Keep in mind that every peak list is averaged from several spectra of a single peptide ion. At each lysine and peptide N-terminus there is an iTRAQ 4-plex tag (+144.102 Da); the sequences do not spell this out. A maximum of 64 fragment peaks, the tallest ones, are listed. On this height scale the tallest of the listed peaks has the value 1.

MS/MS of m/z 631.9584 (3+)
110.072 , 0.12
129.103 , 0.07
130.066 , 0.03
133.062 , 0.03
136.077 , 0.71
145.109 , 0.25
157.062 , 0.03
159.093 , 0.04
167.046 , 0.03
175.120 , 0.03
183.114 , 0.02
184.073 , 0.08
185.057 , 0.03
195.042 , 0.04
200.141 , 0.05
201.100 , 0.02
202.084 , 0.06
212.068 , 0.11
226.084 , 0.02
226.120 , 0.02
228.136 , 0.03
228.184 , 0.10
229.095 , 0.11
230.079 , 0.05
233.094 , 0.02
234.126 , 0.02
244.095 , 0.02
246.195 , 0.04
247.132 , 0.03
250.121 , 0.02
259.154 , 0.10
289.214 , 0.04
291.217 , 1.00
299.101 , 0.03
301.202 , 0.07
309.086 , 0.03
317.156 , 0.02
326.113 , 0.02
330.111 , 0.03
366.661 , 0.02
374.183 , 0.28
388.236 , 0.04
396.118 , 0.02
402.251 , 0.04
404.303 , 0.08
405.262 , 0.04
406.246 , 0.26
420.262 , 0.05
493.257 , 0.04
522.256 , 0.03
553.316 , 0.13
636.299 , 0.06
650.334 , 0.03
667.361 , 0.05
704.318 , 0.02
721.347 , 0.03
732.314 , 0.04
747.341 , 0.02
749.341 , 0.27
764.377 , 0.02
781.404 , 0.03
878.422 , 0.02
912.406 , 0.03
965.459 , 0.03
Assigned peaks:
Imm-Y: 136.077
cleaved tag: 145.109
internal-SN-H2O: 184.073
internal-NN-CO: 201.100
internal-SN: 202.084
internal-NN: 229.095
b1: 259.154
y1: 291.217
b2: 374.183
y2-H2O: 388.236
y2: 406.246
a3: 493.257
y3: 553.316
y4-NH3: 650.334
y4: 667.361
a5: 721.347
b5-NH3: 732.314
b5: 749.341
y5-NH3: 764.377
y5: 781.404
y6-NH3: 878.422
b6: 912.406
y7-NH3: 965.459
Interpretation: NDFNNYSNNNFDK
Confidence: secure
Formula: C76[13C]6H116N22[15N]2O28 | Calculated mass: 1892.8533 Da | Intensity explained: 69% | Residues whose order the peaks leave open: F3-N5, S7-N8

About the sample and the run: The biological source of the sample is Plasmodium falciparum. Peptides were fragmented with HCD.